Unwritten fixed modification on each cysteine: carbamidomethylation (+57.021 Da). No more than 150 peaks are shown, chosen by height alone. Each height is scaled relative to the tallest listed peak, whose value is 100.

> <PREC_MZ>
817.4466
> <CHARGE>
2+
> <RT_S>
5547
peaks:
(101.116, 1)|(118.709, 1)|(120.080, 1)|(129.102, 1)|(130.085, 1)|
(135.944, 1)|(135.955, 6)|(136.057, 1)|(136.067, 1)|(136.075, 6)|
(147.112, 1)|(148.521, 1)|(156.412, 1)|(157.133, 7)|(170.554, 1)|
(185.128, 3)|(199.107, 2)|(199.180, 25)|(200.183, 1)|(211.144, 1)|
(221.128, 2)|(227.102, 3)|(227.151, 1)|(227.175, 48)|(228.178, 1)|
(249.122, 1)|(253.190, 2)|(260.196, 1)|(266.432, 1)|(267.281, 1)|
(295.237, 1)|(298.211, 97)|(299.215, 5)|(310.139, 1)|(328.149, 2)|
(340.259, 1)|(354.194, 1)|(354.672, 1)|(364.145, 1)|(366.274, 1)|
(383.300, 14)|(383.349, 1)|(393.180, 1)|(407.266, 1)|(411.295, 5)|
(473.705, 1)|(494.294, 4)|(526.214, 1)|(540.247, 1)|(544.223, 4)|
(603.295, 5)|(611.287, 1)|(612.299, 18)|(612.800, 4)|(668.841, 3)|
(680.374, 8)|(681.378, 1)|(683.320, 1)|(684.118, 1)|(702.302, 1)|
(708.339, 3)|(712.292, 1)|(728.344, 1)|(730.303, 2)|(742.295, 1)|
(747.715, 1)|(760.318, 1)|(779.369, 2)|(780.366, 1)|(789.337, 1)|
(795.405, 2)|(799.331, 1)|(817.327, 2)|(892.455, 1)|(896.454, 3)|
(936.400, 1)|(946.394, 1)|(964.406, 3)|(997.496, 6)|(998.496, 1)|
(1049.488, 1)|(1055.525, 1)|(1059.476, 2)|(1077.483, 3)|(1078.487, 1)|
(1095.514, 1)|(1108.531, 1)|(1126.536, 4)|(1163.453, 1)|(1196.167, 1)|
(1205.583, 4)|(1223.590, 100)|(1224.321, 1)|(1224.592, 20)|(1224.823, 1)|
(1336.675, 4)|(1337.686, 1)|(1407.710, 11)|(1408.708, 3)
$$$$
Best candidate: IIAIPETTDWSFLK - 99%
Modifications: none
Formula: C78H120N16O22
Theoretical neutral mass: 1632.8763 Da
Intensity explained: 87%
Precursor neutral mass: 1632.879 Da
Order not fixed by the main ion series: none
Matched peaks: [(120.080, "imm. F"), (129.102, "y1-H2O"), (130.085, "y1-NH3"), (147.112, "y1"), (157.133, "int IA-CO"), (185.128, "int IA"), (199.107, "int PE-CO"), (199.180, "a2"), (200.183, "a2+i"), (211.144, "int IP"), (227.102, "int PE"), (227.175, "b2"), (228.178, "b2+i"), (260.196, "y2"), (298.211, "b3"), (299.215, "b3+i"), (310.139, "int PET-H2O"), (328.149, "int PET"), (383.300, "a4"), (407.266, "y3"), (411.295, "b4"), (494.294, "y4"), (544.223, "int PETTD"), (603.295, "y10-H2O(2+)"), (612.299, "y10(2+)"), (612.800, "y10(2+)+i"), (668.841, "y11(2+)"), (680.374, "y5"), (681.378, "y5+i"), (730.303, "int PETTDW"), (795.405, "y6"), (896.454, "y7"), (997.496, "y8"), (998.496, "y8+i"), (1108.531, "y9-H2O"), (1126.536, "y9"), (1205.583, "y10-H2O"), (1223.590, "y10"), (1224.592, "y10+i"), (1336.675, "y11"), (1337.686, "y11+i"), (1407.710, "y12"), (1408.708, "y12+i")]
Apparently also in the isolation window: TFTFDNM[Oxidation]MNDYYIAPAFMDK, 3+, precursor 817.68. Ions: b2 249.122, y3 393.180, y4 540.247, y5 611.287, y6 708.339, y7 779.369, y8 892.455, y9 1055.525

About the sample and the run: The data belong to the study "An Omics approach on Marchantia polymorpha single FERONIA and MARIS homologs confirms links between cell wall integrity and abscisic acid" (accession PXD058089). The sample was sourced from Marchantia polymorpha. Recorded for this sample: run type: fraction series; material: thallus with rhizoids; pooled conditions: Tak-1, Tak-2, Mpfer-1, Mpmri-1; extract: strong cation exchange fractionation; fraction: SCX fraction 8. The enzyme used for digestion was trypsin. Run on Q Exactive Plus, fragmented with HCD.